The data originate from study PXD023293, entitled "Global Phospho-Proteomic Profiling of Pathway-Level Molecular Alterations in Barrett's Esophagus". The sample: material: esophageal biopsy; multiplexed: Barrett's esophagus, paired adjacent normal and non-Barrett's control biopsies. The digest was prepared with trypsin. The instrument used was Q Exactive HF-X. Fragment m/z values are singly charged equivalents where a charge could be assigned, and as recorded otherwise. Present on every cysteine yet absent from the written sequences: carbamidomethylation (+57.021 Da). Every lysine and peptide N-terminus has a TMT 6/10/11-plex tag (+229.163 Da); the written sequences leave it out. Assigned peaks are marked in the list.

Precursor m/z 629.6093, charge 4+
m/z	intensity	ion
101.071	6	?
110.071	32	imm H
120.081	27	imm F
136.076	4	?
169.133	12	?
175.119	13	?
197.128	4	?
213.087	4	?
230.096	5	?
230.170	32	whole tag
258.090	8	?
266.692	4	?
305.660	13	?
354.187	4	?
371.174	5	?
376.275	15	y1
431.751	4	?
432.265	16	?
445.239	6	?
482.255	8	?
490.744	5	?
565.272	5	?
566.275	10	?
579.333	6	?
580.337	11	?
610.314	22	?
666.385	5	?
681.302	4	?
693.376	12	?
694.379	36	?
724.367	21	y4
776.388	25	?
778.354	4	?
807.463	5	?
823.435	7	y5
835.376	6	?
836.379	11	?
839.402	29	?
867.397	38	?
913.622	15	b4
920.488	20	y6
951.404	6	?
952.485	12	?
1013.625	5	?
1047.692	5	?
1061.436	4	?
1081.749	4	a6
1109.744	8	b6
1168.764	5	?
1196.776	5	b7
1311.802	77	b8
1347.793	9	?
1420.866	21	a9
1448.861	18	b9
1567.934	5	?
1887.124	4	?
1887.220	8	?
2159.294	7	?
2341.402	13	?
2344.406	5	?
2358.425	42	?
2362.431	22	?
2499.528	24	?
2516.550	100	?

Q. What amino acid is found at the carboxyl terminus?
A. K (lysine).

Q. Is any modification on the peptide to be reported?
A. No, there is none to report.

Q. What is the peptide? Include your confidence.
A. VIKNPVSDHFPVGCMK
Chance of being right: 0.99
Other possibilities: nothing close

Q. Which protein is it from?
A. Ribosomal RNA small subunit methyltransferase NEP1 (EMG1, Q92979), residues 158 to 173.

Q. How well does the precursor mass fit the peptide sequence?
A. Against the calculated m/z of 629.6088, the error is +0.9 ppm.

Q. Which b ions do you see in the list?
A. b4, b6, b7, b8 and b9.

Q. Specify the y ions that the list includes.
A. y1, y4, y5 and y6.